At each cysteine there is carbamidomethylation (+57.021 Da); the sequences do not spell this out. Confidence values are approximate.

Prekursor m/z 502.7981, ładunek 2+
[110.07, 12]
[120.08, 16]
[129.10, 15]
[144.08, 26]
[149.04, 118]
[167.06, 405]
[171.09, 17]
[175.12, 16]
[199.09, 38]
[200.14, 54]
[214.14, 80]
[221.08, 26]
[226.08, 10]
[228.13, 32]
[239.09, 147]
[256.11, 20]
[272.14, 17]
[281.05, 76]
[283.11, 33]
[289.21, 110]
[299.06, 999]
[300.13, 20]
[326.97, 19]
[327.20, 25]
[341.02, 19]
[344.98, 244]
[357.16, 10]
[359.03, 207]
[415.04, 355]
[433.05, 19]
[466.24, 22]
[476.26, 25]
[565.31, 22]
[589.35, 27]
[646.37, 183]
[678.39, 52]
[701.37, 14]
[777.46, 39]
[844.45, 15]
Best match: NLVLVGFSR, 90%
Modifications: none; Monoisotopic mass: 1003.5815 Da; Share of listed intensity explained: 8%; Protein's organism: Phaffia rhodozyma; Residues whose order the peaks leave open: N1-L2, G6-S8
Peaks accounted for:
[110.07, 12] <none>
[120.08, 16] <immonium F>
[129.10, 15] <none>
[144.08, 26] <none>
[149.04, 118] <none>
[167.06, 405] <none>
[171.09, 17] <none>
[175.12, 16] <y1>
[199.09, 38] <none>
[200.14, 54] <a2>
[214.14, 80] <none>
[221.08, 26] <none>
[226.08, 10] <none>
[228.13, 32] <b2>
[239.09, 147] <none>
[256.11, 20] <none>
[272.14, 17] <none>
[281.05, 76] <none>
[283.11, 33] <none>
[289.21, 110] <none>
[299.06, 999] <none>
[300.13, 20] <none>
[326.97, 19] <none>
[327.20, 25] <b3>
[341.02, 19] <none>
[344.98, 244] <none>
[357.16, 10] <none>
[359.03, 207] <none>
[415.04, 355] <none>
[433.05, 19] <none>
[466.24, 22] <y4>
[476.26, 25] <none>
[565.31, 22] <y5>
[589.35, 27] <none>
[646.37, 183] <none>
[678.39, 52] <y6>
[701.37, 14] <none>
[777.46, 39] <y7>
[844.45, 15] <none>

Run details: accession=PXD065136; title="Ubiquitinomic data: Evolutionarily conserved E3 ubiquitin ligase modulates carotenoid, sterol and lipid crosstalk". Organism: Phaffia rhodozyma. The sample: strain: CBS 6938; material: cells; time: 12 h culture; extract: K-ε-GG ubiquitin remnant peptide enrichment. Digestion: trypsin. The instrument was Q Exactive HF-X, and the fragmentation method was HCD.